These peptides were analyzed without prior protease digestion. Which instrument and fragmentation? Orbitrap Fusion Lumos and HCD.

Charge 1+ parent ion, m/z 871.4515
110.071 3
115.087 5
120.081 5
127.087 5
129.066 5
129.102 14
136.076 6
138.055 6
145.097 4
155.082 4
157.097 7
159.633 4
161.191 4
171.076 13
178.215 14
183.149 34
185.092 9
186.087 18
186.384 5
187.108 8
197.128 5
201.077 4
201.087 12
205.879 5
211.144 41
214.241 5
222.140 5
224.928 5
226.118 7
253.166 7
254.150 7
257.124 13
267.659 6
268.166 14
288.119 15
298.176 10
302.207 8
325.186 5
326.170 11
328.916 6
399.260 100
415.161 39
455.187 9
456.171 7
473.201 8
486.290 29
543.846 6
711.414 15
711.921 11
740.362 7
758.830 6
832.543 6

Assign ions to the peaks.
- 302.207: y3
- 399.260: y4
- 486.290: y5
- 186.087: b2
- 257.124: b3
- 473.201: b5
- 740.362: b8
- 455.187: b5-H2O
- 456.171: b5-NH3
- 268.166: int PLG
- 288.119: int AES
- 298.176: int SPL

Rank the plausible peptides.
GQAESPLGI, probability 0.99

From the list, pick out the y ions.
y3, y4 and y5.